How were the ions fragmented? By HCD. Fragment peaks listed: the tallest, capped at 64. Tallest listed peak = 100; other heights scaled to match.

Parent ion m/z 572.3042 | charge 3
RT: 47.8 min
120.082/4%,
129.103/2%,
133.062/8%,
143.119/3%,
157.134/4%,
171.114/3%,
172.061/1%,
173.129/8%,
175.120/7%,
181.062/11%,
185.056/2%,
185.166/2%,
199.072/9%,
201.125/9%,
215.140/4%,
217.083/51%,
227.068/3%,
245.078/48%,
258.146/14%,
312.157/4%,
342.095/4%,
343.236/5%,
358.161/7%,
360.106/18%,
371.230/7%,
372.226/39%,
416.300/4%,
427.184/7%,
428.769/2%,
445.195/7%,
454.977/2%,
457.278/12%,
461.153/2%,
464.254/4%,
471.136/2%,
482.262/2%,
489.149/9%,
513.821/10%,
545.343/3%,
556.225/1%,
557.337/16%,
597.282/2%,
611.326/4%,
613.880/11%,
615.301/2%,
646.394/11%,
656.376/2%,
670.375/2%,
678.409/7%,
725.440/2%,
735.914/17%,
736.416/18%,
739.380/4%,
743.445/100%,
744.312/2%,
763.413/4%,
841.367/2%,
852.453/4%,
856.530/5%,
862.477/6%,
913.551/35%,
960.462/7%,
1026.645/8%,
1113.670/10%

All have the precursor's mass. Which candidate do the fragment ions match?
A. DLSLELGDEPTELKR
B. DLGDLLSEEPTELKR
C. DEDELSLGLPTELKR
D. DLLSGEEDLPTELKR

Option C. The b and y ion matches total 6 for A, 6 for B, 19 for C and 9 for D.

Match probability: 0.99
Assignments: 143.119 [int LG-CO]; 171.114 [int LG]; 173.129 [int LS-CO]; 175.120 [y1]; 201.125 [int LS]; 217.083 [a2]; 227.068 [b2-H2O]; 245.078 [b2]; 258.146 [int SLG]; 342.095 [b3-H2O]; 358.161 [int DEL]; 360.106 [b3]; 371.230 [int ELK]; 372.226 [y6(2+)]; 416.300 [y3]; 428.769 [y7(2+)]; 445.195 [int DELS]; 457.278 [y8(2+)]; 461.153 [a4]; 471.136 [b4-H2O]; 489.149 [b4]; 513.821 [y9(2+)]; 545.343 [y4]; 557.337 [y10(2+)]; 613.880 [y11(2+)]; 646.394 [y5]; 725.440 [y6-H2O]; 735.914 [y13(2+)]; 736.416 [y13(2+)+i]; 743.445 [y6]; 841.367 [b8-H2O]; 856.530 [y7]; 913.551 [y8]; 1026.645 [y9]; 1113.670 [y10]